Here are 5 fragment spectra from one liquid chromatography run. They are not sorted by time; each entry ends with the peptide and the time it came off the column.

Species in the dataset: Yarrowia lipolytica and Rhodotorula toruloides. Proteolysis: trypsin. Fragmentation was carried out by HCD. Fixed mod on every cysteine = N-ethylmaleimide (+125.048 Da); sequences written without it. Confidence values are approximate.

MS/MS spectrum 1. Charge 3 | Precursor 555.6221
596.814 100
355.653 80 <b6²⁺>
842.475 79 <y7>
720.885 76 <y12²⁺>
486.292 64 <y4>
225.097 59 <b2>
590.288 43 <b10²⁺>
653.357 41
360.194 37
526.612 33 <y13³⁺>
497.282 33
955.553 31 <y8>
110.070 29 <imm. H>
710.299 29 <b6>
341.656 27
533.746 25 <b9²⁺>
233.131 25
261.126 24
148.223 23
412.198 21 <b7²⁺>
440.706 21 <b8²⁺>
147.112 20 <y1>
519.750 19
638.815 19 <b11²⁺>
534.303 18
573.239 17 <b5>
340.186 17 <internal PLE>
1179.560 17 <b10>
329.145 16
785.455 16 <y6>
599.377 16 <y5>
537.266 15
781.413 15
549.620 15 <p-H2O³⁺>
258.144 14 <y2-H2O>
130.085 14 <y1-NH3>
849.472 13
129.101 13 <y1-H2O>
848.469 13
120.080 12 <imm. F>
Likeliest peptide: SHNSFHLGWLPLEK (confidence 0.99)
RT (min): 66.5

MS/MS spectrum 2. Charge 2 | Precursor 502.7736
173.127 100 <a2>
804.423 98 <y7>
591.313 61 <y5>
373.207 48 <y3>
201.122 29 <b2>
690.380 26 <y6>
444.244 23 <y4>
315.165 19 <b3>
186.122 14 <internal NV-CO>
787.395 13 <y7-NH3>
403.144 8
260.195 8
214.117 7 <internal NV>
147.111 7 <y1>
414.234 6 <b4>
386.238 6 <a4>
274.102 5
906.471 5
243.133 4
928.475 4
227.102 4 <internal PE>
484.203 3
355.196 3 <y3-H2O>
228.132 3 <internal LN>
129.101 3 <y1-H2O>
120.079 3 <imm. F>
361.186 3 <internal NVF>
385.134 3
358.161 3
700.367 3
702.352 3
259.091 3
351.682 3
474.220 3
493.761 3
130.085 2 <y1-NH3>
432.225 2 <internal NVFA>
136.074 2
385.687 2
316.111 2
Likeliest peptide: SLNVFAPEK (confidence 0.99)
RT (min): 49.9

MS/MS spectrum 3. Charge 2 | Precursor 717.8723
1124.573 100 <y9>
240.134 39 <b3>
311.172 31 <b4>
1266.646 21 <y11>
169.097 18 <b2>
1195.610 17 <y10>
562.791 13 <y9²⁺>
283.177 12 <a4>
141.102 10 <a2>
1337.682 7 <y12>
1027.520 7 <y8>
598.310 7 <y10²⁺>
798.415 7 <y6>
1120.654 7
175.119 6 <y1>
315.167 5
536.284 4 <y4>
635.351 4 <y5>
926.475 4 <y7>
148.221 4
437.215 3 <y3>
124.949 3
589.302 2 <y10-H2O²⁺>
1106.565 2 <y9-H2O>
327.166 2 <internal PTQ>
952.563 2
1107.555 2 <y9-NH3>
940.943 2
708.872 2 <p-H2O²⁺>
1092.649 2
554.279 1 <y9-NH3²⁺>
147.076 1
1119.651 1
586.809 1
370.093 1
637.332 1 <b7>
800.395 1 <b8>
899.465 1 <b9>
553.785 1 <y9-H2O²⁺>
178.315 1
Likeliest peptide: PAAAPTQYVVFDR (confidence 0.99)
RT (min): 56.9

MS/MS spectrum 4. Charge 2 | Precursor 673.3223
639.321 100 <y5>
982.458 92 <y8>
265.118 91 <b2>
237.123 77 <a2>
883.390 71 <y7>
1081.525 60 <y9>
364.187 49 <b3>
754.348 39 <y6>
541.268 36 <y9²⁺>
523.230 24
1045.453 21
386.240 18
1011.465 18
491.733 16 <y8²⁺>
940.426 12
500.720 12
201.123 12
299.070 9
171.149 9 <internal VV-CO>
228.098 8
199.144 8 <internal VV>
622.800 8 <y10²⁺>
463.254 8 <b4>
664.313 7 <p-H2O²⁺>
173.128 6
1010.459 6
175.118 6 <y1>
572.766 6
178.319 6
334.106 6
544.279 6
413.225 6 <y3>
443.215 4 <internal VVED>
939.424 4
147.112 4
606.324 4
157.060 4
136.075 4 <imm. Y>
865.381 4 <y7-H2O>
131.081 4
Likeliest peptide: TYVVEDPETHR (confidence 0.99)
RT (min): 29.1

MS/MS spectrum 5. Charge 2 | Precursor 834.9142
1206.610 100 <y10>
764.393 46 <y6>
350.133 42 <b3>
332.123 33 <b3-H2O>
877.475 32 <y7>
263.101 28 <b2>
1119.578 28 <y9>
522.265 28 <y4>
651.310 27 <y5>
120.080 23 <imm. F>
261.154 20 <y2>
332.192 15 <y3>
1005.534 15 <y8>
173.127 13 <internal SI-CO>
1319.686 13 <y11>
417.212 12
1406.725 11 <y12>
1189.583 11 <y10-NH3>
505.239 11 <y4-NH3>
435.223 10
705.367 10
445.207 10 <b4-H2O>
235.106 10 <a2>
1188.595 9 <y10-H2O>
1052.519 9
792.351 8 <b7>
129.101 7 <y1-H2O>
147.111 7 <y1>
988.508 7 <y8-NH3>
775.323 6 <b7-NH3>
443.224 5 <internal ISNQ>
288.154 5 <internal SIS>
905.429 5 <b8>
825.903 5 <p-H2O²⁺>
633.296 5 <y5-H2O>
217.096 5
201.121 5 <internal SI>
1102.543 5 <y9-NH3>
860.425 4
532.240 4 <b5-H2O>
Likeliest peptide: FDSISNQILEW(+3.99)ANK (confidence 0.90)
RT (min): 81.3